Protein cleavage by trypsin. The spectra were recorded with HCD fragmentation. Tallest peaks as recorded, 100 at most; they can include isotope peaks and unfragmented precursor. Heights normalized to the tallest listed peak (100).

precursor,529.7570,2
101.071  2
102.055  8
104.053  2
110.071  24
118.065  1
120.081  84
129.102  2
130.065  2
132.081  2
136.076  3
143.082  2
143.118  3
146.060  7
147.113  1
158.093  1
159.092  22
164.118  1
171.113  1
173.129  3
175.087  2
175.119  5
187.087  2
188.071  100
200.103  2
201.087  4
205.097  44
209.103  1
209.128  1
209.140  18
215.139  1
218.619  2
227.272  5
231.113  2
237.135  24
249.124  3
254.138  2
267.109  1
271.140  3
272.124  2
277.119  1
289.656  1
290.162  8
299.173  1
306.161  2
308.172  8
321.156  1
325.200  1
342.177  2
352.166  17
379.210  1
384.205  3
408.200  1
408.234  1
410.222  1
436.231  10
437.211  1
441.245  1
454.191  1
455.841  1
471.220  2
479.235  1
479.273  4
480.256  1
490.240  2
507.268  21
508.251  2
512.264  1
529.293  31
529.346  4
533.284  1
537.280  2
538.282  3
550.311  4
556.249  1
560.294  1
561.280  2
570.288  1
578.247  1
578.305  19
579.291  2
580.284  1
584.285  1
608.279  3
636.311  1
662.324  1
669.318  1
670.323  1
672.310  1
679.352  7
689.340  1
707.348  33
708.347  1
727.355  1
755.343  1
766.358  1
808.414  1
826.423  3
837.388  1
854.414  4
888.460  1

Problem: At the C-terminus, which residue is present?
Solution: Tryptophan, W.

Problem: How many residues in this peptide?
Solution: Length: 9 residues.

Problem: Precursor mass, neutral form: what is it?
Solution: Neutral mass: 1057.499 Da; formula: (m/z − 1.00728) × 2.

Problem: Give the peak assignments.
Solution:
- imm Q, 101.071
- imm E, 102.055
- imm H, 110.071
- imm F, 120.081
- AA internal, 143.082
- VA-CO internal, 143.118
- imm W, 159.092
- VA internal, 171.113
- y1-H2O+, 187.087
- AQ internal, 200.103
- AE internal, 201.087
- y1+, 205.097
- a2+, 209.140
- b4++, 218.619
- b2+, 237.135
- EF-CO internal, 249.124
- b5++, 254.138
- AQA internal, 271.140
- AAE internal, 272.124
- EF internal, 277.119
- b6++, 289.656
- b3-H2O+, 290.162
- VAQ internal, 299.173
- b3+, 308.172
- AQAA internal, 342.177
- y2+, 352.166
- a4+, 408.234
- b4+, 436.231
- a5+, 479.273
- b5-NH3+, 490.240
- b5+, 507.268
- a6+, 550.311
- b6-H2O+, 560.294
- b6-NH3+, 561.280
- b6+, 578.305
- a7+, 679.352
- b7-H2O+, 689.340
- b7+, 707.348
- b7+ isotope, 708.347
- a8+, 826.423
- b8-NH3+, 837.388
- b8+, 854.414

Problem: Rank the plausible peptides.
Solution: HVAQAAEFW
Probability correct: 0.99
Other possibilities: none in contention

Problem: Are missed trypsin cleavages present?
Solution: No missed cleavages.

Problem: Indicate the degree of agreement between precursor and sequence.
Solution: Computed m/z 529.7563, giving +1.2 ppm error.

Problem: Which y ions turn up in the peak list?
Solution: y1 and y2.